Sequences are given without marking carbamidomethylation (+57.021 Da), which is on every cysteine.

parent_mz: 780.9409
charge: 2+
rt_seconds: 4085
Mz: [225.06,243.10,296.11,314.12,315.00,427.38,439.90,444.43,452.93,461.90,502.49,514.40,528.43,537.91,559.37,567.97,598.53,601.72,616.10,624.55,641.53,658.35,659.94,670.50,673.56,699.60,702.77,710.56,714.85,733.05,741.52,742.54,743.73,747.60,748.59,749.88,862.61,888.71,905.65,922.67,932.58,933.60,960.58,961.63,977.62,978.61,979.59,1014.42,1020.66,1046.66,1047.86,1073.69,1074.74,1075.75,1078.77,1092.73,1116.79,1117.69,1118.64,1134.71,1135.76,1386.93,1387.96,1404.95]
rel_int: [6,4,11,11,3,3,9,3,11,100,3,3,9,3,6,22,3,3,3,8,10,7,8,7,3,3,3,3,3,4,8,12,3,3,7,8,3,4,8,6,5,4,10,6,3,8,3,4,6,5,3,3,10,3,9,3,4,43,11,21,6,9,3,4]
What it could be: {"[Formyl]-LTALPDYTLTLRR": "85%"}
Formula: C70H117N19O21
Theoretical neutral mass: 1559.8671 Da
Mass error: +0.1 ppm
Backbone bonds with an ion: 8 of 12
Neutral mass: 1559.867 Da
Interpreted peaks: b2-H2O (225.06), b2 (243.10), b3-H2O (296.11), b3 (314.12), y3 (444.43), y7-H2O++ (452.93), y7++ (461.90), y4-NH3 (528.43), y9++ (567.97), y10++ (624.55), y5-NH3 (641.53), y5 (658.35), y11++ (659.94), y12++ (710.56), y6-H2O (741.52), y6-NH3 (742.54), y6-NH3 isotope (743.73), y7-NH3 (905.65), y7 (922.67), y8-NH3 (1020.66), y9-H2O (1116.79), b10 (1117.69), b10 isotope (1118.64), y9 (1134.71), y9 isotope (1135.76), b12 (1386.93), b12 isotope (1387.96)

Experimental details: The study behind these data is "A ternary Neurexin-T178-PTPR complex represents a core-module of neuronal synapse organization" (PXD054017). Species listed for the study: Mus musculus and Rattus norvegicus. The sample: material: brain membrane fraction; treatment: affinity purification with anti-NLGN3; method: Orbitrap Elite, CID top10. The peptides result from digestion with trypsin. Precursor fragmentation: CID. Fragment m/z values are accurate only to about 0.5.